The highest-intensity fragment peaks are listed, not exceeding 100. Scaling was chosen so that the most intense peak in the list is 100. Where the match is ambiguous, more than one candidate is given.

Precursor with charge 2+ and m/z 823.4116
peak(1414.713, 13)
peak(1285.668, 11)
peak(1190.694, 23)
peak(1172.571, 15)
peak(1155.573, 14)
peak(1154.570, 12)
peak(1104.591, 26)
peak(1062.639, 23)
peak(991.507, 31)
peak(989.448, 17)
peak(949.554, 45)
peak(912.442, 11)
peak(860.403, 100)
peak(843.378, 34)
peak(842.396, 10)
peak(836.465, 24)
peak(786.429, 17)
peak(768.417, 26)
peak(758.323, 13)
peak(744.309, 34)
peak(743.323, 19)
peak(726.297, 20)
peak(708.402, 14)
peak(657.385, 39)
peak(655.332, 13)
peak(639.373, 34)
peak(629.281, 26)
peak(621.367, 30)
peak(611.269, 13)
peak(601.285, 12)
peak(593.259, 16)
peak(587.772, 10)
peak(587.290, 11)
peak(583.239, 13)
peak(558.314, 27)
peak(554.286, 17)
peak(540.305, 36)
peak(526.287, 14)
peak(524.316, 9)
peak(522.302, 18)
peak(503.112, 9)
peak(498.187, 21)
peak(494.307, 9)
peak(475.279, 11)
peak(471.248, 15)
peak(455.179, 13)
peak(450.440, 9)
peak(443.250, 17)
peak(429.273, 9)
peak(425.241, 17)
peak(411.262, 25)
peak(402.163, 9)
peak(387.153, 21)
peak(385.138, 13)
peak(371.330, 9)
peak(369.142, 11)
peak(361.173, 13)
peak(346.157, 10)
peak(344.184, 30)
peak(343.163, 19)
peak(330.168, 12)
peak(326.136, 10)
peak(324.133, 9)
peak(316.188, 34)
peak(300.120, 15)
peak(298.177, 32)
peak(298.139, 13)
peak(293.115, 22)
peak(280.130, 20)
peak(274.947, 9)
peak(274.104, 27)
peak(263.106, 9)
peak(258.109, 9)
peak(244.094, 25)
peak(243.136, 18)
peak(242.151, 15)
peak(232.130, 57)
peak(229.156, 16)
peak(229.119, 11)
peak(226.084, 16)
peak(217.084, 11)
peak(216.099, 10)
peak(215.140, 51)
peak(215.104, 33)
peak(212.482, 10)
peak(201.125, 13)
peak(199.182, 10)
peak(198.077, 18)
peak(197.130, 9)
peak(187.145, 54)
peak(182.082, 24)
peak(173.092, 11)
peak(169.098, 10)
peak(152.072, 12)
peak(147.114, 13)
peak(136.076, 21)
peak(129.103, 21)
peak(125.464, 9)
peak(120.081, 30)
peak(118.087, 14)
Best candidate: TITLEVEPSDSIENV (low) or TITLEVEPSDSLENV (low)
Peak labels (top candidate):
  118.09 y1
  232.13 y2
  361.17 y3
  860.40 y8
  989.45 y9
  215.14 b2
  316.19 b3
  429.27 b4
  558.31 b5
  657.39 b6
  786.43 b7
  1172.57 b11
  1285.67 b12
  1414.71 b13
  215.10 y2-NH3
  343.16 y3-H2O
  842.40 y8-H2O
  843.38 y8-NH3
  197.13 b2-H2O
  298.18 b3-H2O
  411.26 b4-H2O
  540.31 b5-H2O
  639.37 b6-H2O
  768.42 b7-H2O
  1154.57 b11-H2O
  187.15 a2
  300.12 PSD internal
  330.17 SIE internal
  344.18 TLE internal
  387.15 PSDS internal
  443.25 TLEV internal
  471.25 LEVE internal
  629.28 PSDSIE internal
  1155.57 b11-H2O isotope

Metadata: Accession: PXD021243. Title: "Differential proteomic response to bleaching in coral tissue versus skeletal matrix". Experimental condition: organism: Montipora capitata; material: skeletal matrix; treatment: non-bleached. The sample was digested using trypsin. Fragmentation: HCD; instrument: Q Exactive.